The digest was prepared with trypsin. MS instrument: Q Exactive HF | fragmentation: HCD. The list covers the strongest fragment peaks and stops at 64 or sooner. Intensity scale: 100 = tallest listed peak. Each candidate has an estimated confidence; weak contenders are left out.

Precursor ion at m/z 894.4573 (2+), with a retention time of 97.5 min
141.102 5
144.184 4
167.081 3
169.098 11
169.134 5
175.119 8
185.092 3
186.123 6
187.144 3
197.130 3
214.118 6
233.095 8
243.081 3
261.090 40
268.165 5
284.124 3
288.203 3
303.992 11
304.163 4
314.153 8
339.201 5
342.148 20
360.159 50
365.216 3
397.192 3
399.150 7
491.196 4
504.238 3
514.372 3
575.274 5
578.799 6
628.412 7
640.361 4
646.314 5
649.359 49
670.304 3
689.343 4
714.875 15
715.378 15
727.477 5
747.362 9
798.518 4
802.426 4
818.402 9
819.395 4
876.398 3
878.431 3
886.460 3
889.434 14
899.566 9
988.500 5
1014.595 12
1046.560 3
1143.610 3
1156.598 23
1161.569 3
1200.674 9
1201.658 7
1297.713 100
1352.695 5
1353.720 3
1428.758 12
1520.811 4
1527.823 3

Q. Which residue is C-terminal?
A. Arginine, symbol R.

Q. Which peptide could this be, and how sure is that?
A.
1. EMVMPGEDTAVNLILR 0.99

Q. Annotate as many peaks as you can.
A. 175.119 is y1, 233.095 is a2, 243.081 is b2-H2O, 261.090 is b2, 284.124 is PGE internal, 288.203 is y2, 342.148 is b3-H2O, 360.159 is b3, 399.150 is PGED internal, 491.196 is b4, 514.372 is y4, 628.412 is y5, 640.361 is y12-H2O²⁺, 649.359 is y12²⁺, 714.875 is y13²⁺, 715.378 is y13²⁺+i, 727.477 is y6, 798.518 is y7, 899.566 is y8, 1014.595 is y9, 1297.713 is y12, 1428.758 is y13, 1527.823 is y14
Probable co-eluting peptide: NVISAFGLTEEPAPVPAVAATAAAEER (3+), giving 214.118 is b2, 304.163 is y2, 504.238 is y4, 575.274 is y5, 646.314 is y6, 747.362 is y7, 818.402 is y8, 889.434 is y9, 988.500 is y10, 1156.598 is y12, 1520.811 is y16